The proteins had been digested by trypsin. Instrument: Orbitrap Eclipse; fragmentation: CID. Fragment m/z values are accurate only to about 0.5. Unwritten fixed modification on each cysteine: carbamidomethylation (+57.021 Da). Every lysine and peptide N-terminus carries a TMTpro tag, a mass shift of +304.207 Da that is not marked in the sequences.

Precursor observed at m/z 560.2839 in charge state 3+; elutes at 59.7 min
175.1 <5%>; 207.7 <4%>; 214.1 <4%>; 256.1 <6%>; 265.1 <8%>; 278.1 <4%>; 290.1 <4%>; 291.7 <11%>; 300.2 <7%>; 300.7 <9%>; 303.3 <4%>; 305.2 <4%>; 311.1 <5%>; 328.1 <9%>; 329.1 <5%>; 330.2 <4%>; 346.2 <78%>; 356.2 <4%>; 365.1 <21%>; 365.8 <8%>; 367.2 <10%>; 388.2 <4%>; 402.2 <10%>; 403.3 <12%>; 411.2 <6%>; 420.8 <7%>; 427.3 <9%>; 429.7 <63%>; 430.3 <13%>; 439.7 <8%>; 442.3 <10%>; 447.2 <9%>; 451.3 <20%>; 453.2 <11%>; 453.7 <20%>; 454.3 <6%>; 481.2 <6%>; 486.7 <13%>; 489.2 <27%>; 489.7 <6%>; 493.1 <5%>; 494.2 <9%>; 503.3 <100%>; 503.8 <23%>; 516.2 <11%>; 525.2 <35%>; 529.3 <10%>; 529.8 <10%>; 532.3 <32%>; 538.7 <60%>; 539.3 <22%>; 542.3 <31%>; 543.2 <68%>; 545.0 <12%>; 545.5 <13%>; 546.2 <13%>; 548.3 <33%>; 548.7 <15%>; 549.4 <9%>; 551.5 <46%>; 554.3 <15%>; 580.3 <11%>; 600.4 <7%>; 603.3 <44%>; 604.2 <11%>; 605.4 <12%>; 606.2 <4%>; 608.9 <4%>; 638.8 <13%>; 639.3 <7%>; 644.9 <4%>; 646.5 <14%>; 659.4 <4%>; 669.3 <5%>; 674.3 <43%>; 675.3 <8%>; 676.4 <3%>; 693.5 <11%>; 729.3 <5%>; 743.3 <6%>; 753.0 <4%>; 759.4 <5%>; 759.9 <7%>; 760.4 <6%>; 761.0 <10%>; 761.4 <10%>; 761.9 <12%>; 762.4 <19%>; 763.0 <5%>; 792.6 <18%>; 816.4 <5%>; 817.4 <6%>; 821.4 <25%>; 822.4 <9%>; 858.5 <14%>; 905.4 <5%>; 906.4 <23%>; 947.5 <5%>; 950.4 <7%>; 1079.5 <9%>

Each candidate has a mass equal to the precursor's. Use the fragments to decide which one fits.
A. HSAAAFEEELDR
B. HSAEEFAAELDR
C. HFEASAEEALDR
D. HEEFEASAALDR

The answer is B.

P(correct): 99%
Interpreted peaks:
175.1  y1
265.1  b2^2
290.1  y2
300.7  b3^2
365.1  b4^2
403.3  y3
411.2  y7^2
429.7  b5^2
442.3  b1
503.3  b6^2
529.3  b2
529.8  b7-H2O^2
532.3  y4
538.7  b7^2
554.3  precursor-H2O^3
600.4  b3
603.3  y5
604.2  y5 M+1
638.8  b9^2
674.3  y6
675.3  y6 M+1
729.3  b4
753.0  b11^2
821.4  y7
822.4  y7 M+1
858.5  b5
950.4  y8
1079.5  y9